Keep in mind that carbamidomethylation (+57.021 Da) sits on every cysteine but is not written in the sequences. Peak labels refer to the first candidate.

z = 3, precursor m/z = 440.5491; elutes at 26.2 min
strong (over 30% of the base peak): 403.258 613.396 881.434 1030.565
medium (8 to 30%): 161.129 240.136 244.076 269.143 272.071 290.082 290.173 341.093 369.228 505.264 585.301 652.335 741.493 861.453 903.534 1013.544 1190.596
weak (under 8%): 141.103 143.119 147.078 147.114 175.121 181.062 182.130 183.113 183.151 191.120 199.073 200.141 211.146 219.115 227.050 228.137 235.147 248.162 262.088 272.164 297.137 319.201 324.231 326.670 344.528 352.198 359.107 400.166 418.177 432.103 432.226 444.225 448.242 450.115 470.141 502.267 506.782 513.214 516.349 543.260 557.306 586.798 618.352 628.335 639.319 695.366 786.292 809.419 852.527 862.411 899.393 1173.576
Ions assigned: -
Matches: not identified
Observed mass: 1318.625 Da

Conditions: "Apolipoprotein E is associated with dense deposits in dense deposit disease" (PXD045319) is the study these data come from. In terms of species, the sample is from Homo sapiens. FFPE kidney sections; glomeruli laser-microdissected, heat-extracted in Tris/zwittergent, reduced (TCEP), alkylated, trypsin/LysC digested; nanoLC C18 80-min gradient, DDA on Orbitrap Exploris 480 or Q Exactive HF. Experimental condition: material: laser-microdissected glomeruli (FFPE kidney biopsy); clinical group: dense deposit disease. The proteins had been digested by trypsin.